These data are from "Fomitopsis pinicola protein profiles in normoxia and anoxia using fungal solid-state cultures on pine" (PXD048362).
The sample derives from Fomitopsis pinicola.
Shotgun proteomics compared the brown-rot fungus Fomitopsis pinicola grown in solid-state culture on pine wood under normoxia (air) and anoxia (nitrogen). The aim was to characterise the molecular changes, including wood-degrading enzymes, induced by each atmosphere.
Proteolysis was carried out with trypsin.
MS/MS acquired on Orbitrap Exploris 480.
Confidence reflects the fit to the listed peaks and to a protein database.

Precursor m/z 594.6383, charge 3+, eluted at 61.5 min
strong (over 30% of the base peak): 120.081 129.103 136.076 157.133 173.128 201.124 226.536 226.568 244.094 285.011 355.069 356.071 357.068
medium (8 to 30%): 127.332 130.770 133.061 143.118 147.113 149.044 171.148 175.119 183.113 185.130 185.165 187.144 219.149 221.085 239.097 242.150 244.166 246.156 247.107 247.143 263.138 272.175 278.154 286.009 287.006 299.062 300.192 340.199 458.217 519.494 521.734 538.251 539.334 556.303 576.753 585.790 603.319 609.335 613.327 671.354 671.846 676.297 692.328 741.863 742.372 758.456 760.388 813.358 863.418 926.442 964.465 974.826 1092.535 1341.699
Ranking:
1. SLVVTLQDIHDDAEAR 0.99
PTMs: none | Calculated mass: 1780.8955 Da | Matched intensity: 18% | Bond coverage: 8 of 15 | Source protein: Intradiol ring-cleavage dioxygenases domain-containing protein (FOMPIDRAFT_1153495, S8DN30) | Measured neutral mass: 1780.893 Da
Peak labels:
- 173.13: a2
- 201.12: b2
- 813.36: y7
- 246.16: y2
- 175.12: y1
- 576.75: y10-NH3++
- 692.33: y12++
- 300.19: b3
- 183.11: b2-H2O
- 742.37: y13++ M+1
- 741.86: y13++
- 676.30: y6
- 926.44: y8